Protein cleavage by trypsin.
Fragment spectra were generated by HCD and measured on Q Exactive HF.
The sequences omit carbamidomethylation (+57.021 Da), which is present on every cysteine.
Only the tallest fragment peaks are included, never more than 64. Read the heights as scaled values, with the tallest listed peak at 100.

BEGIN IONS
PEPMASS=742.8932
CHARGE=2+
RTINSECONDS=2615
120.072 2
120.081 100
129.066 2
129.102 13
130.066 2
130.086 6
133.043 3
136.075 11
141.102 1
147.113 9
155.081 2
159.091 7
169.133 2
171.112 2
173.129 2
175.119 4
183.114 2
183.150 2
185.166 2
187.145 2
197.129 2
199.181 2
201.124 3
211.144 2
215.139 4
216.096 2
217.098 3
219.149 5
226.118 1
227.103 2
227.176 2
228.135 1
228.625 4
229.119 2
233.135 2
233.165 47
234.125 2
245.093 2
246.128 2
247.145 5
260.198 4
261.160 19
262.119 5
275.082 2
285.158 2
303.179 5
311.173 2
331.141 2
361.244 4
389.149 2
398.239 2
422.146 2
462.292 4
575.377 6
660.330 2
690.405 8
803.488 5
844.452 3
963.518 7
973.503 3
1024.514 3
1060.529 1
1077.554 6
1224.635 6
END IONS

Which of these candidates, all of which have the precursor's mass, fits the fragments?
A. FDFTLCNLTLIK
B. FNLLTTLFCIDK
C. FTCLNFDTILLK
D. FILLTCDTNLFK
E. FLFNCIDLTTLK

Answer: E
b and y ions matched in the spectrum: 2 for A, 2 for B, 2 for C, 3 for D and 11 for E.

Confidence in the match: almost certain
Fragment annotation:
y1	147.113
y2	260.198
y3	361.244
y4	462.292
y5	575.377
y6	690.405
y7	803.488
y8	963.518
y9	1077.554
y10	1224.635
b2	261.160
y1-H2O	129.102
y1-NH3	130.086
y9-NH3	1060.529
a2	233.165
LT-CO internal	187.145
LT-H2O internal	197.129
ID-CO internal	201.124
LT internal	215.139
ID internal	229.119
FN-CO internal	234.125
FN internal	262.119
NC internal	275.082
CID internal	389.149
imm F	120.081
imm C(cam)	133.043